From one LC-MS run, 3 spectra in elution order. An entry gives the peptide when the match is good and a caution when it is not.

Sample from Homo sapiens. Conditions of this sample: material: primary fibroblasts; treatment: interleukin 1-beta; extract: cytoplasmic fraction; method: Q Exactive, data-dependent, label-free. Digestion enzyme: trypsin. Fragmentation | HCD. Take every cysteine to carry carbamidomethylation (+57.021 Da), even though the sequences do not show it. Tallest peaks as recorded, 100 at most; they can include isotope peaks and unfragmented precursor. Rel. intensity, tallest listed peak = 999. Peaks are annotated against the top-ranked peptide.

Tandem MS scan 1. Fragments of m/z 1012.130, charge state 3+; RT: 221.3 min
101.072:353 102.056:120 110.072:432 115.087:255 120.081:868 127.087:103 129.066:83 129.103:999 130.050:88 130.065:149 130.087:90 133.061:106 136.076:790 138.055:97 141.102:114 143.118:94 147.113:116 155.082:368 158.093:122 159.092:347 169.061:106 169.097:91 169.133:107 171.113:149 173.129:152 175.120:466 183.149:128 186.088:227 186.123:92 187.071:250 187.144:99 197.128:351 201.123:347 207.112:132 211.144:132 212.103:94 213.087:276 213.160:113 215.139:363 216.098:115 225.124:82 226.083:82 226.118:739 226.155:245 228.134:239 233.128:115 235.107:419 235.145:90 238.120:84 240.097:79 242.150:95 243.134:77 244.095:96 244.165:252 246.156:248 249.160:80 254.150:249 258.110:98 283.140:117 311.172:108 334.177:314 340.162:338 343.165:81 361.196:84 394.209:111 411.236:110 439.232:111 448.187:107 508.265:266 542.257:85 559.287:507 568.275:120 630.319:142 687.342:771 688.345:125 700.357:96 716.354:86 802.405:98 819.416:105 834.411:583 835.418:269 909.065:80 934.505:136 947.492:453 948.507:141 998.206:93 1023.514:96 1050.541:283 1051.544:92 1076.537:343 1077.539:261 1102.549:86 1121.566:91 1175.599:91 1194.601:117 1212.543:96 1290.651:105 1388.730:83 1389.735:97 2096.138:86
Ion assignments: y1 at 175.120, y2 at 246.156, y5 at 559.287, y6 at 630.319, y7 at 687.342, y8 at 834.411, y9 at 947.492, y10 at 1076.537, y11 at 1175.599, y1-NH3 at 158.093, y5-NH3 at 542.257, internal GAP at 226.118, Imm-Q at 101.072, Imm-E at 102.056, Imm-F at 120.081, Imm-W at 159.092, y7 13C at 688.345, y8 13C at 835.418, y10 13C at 1077.539
Shortlist:
* GCGVGQMDWTQDLAPQN(deam)VELFGAPSEAR [very low, 35%]
* GCGVGQMDWTQ(deam)DLAPQNVELFGAPSEAR [very low, 15%]
* GCGVGQMDWTQDLAPQ(deam)NVELFGAPSEAR [very low, 15%]
* GCGVGQ(deam)MDWTQDLAPQNVELFGAPSEAR [very low, 15%]
The peaks do not settle the modification site.
Organism: Homo sapiens

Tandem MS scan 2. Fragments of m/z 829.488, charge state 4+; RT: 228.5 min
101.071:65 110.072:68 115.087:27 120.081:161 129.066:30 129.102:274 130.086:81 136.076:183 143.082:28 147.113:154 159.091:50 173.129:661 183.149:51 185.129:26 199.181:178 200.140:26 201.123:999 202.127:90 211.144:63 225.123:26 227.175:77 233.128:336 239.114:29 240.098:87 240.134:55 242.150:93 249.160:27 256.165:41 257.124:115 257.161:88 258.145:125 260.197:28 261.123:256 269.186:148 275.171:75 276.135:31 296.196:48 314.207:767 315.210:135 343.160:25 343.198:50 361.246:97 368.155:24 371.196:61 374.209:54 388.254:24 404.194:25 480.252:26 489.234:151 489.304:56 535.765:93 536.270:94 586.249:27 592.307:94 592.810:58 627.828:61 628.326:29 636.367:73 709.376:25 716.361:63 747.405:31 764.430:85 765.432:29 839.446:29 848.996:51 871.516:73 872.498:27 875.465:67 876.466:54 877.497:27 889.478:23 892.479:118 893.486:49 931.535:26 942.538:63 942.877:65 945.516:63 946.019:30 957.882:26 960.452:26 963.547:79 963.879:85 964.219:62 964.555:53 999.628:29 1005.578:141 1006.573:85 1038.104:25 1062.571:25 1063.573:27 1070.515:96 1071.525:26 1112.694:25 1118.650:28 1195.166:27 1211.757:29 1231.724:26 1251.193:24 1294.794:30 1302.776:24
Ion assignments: y1 at 147.113, y2 at 275.171, y3 at 388.254, y7 at 871.516, y8 at 999.628, y9 at 1112.694, y10 at 1211.757, y24^3+ at 963.547, b2 at 201.123, b3 at 314.207, y1-H2O at 129.102, y1-NH3 at 130.086, y2-H2O at 257.161, y2-NH3 at 258.145, b3-H2O at 296.196, a2 at 173.129, internal IP-CO at 183.149, internal LL-CO at 199.181, internal IP at 211.144, internal LL at 227.175, internal PY-CO at 233.128, internal LQ at 242.150, internal PY at 261.123, internal LDN at 343.160, internal IPY at 374.209, internal PYLD at 489.234, internal PYLDNL at 716.361, Imm-Q at 101.071, Imm-H at 110.072, Imm-Y at 136.076, b2 13C at 202.127, b3 13C at 315.210, y24^3+ 13C at 963.879, y24^3+ 13C2 at 964.219, y24^3+ 13C3 at 964.555
Shortlist:
* SLLIPYLDNLVKHLHSIM(ox)VLKLQELIQK [fairly high, 90%]
Formula: C154H260N38O40S
Cleavages seen: 10 of 27
Organism: Homo sapiens
Another precursor seems to contribute: AALSSQQQQQLALLLQQFQTLK/3 at m/z 829.13, with b2 at 143.082, b3 at 256.165, y2 at 260.197, b4 at 343.198, y3 at 361.246, y4 at 489.304, y5 at 636.367, y6 at 764.430, y8 at 1005.578, b10 at 1070.515, y9 at 1118.650, y11 at 1302.776

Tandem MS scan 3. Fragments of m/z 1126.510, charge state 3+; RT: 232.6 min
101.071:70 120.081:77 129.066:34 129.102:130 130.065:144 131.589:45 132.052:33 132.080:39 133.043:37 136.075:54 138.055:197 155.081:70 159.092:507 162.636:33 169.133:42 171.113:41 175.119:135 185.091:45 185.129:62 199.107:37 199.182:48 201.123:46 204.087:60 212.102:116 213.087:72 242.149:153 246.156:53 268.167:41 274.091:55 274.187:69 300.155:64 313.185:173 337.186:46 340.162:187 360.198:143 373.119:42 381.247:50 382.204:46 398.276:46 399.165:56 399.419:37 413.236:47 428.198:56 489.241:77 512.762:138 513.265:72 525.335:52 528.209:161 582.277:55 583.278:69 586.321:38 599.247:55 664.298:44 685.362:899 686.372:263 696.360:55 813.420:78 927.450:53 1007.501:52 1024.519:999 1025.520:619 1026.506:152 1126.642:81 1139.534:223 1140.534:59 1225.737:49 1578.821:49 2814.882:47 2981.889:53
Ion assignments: y1 at 175.119, y2 at 246.156, y3 at 360.198, y4 at 489.241, y6 at 685.362, y7 at 813.420, y9 at 1024.519, y9^2+ at 512.762, y10 at 1139.534, b4-H2O at 337.186, internal GA at 129.066, internal PG at 155.081, internal LG at 171.113, internal PD-CO at 185.091, internal AL at 185.129, internal PN at 212.102, internal PD at 213.087, internal LGA at 242.149, internal PGL at 268.167, internal PNQ at 340.162, internal CPD at 373.119, internal PDW at 399.165, internal PGLC at 428.198, internal PDWE at 528.209, internal PDWEA at 599.247, Imm-Q at 101.071, Imm-C(cam) at 133.043, Imm-W at 159.092, y9^2+ 13C at 513.265, y9 13C at 1025.520, y10 13C at 1140.534
Shortlist:
* (ac)-ALGALVDNCAPGLCPDWEAWDPNQPVENAR [fairly high, 90%]
Formula: C146H217N41O48S2
Cleavages seen: 8 of 29
Organism: Homo sapiens